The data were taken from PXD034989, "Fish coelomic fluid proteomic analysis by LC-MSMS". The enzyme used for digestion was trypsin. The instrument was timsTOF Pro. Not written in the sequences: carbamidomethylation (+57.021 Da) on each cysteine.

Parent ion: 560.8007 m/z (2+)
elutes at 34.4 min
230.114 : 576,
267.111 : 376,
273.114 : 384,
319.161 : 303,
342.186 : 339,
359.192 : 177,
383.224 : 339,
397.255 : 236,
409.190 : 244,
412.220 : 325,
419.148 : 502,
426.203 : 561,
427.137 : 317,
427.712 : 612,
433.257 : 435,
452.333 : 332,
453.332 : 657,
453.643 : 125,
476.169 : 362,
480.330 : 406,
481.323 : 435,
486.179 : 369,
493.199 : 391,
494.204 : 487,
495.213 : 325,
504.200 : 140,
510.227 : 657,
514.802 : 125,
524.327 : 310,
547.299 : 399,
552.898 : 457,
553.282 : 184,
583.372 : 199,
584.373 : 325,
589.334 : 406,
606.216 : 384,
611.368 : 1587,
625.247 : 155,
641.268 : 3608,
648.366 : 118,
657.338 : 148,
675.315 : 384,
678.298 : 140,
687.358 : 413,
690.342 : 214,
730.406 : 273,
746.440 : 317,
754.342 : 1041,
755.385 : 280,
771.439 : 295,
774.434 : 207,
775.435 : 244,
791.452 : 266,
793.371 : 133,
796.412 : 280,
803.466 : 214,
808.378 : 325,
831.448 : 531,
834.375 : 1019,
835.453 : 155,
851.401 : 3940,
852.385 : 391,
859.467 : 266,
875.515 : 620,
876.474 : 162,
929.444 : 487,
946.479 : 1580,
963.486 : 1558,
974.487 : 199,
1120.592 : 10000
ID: RLPLMYGDR, probability 0.50; or RIPLMYGDR, probability 0.50
Leucine and isoleucine cannot be told apart here.
Labelled peaks (top candidate): {"precursor": 1120.59, "y7": 851.40, "y5": 641.27, "b5": 611.37, "b8": 946.48, "y6": 754.34, "y7-NH3": 834.38, "y4": 510.23, "y7++": 426.20, "b7": 831.45, "b8-NH3": 929.44, "b4": 480.33, "y4-NH3": 493.20, "y2-NH3": 273.11, "a4": 452.33, "b6": 774.43, "a5": 583.37}